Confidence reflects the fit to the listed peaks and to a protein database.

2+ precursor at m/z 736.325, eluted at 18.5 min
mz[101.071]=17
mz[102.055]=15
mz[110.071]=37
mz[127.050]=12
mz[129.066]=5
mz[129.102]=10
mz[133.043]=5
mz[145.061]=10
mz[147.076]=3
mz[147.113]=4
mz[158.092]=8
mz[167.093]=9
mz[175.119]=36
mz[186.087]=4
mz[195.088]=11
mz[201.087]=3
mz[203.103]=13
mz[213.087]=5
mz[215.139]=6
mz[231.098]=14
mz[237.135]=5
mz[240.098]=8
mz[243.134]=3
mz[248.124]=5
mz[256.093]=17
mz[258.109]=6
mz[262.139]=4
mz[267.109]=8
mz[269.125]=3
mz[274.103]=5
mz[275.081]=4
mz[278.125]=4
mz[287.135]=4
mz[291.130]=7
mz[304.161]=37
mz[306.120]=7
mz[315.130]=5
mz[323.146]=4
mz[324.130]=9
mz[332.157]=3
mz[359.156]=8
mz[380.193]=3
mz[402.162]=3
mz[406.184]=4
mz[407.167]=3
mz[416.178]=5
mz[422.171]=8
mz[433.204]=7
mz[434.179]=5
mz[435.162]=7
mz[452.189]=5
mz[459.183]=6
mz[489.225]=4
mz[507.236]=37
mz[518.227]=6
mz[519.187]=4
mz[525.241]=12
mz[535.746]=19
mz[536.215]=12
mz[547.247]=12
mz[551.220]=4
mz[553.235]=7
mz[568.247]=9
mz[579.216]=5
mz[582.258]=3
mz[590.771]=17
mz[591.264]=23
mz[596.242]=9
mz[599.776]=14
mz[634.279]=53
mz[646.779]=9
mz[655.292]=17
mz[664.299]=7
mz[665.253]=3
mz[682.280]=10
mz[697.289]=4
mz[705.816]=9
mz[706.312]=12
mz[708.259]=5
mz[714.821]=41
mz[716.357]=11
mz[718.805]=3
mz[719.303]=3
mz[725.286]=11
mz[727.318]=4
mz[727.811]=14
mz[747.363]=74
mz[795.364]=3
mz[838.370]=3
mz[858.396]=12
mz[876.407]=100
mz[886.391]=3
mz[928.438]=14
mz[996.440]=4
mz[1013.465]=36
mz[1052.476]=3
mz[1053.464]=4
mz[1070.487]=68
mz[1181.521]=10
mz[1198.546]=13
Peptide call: (carb)-TEQGHELSNEER, probability 0.99
Theoretical neutral mass: 1470.6335 Da | Backbone bonds with an ion: 11 of 11 | Source protein: 14-3-3 protein beta/alpha (YWHAB, P31946) | Protein positions: 32-43 | Observed mass: 1470.635 Da | Residues the ladder does not order: none
Labelled peaks:
- 101.071: imm. Q
- 102.055: imm. E
- 110.071: imm. H
- 145.061: b1
- 158.092: y1-NH3
- 167.093: internal GH-CO
- 175.119: y1
- 186.087: internal QG
- 195.088: internal GH
- 215.139: internal EL-CO
- 240.098: internal EQ-H2O
- 243.134: internal EL
- 256.093: b2-H2O
- 258.109: internal EQ
- 267.109: internal HE
- 274.103: b2
- 287.135: y2-NH3
- 304.161: y2
- 306.120: internal GHE-H2O
- 315.130: internal EQG
- 323.146: internal QGH
- 324.130: internal GHE
- 380.193: internal HEL
- 402.162: b3
- 416.178: y3-NH3
- 433.204: y3
- 452.189: internal EQGH
- 459.183: b4
- 507.236: y8^2
- 535.746: y9^2
- 547.247: y4
- 568.247: a5
- 579.216: b5-NH3
- 590.771: y10-H2O^2
- 591.264: y10-NH3^2
- 596.242: b5
- 599.776: y10^2
- 634.279: y5
- 655.292: y11-H2O^2
- 664.299: y11^2
- 697.289: a6
- 708.259: b6-NH3
- 725.286: b6
- 727.318: precursor-H2O^2
- 727.811: precursor-NH3^2
- 747.363: y6
- 838.370: b7
- 858.396: y7-H2O
- 876.407: y7
- 996.440: y8-NH3
- 1013.465: y8
- 1052.476: y9-H2O
- 1053.464: y9-NH3
- 1070.487: y9
- 1181.521: y10-NH3
- 1198.546: y10

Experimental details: The sample was sourced from Homo sapiens. The sample: clinical group: histologically normal; time: adult; material: adrenal gland; extract: basic reversed-phase peptide fractionation; method: basic reversed-phase fractionation, LTQ Orbitrap Velos; fraction: 13. Fragmented by HCD.